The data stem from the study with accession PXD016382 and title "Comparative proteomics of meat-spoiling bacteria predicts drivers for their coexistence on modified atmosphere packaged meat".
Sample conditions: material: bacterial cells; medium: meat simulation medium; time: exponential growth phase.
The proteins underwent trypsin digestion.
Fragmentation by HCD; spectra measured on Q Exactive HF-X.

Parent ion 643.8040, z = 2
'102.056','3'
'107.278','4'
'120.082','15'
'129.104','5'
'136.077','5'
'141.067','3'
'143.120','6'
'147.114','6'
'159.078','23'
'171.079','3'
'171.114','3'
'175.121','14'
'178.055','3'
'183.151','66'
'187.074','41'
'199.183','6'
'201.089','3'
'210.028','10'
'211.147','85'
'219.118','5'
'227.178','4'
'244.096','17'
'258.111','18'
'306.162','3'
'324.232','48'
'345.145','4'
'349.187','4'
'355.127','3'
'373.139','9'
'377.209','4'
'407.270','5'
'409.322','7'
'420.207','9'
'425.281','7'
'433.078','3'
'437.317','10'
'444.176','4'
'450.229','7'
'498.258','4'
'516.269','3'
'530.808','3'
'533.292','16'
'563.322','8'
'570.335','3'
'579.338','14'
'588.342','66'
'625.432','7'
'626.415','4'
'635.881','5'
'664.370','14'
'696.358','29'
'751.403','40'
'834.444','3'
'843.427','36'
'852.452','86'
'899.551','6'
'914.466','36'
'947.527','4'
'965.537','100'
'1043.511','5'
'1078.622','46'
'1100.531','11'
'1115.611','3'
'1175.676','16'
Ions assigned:
- 187.074: b_2
- 914.466: y_7
- 843.427: y_6
- 696.358: y_5
- 159.078: a_2
- 258.111: AGE internal
- 244.096: b_3
- 533.292: y_4
- 120.082: immonium F
- 175.121: y_1
- 1100.531: y_9
- 373.139: b_4
- 420.207: y_3
- 136.077: immonium Y
- 1043.511: y_8
- 444.176: b_5
- 345.145: a_4
- 516.269: y_4-NH3
- 102.056: immonium E
- 306.162: y_2
- 355.127: b_4-H2O
Peptide call: DAGEAFYLNMR (near certain, 99%)
Modifications: none
Formula: C56H83N15O18S
Intensity explained: 29%
Precursor neutral mass: 1285.593 Da
Order not shown by the fragments: D1-A2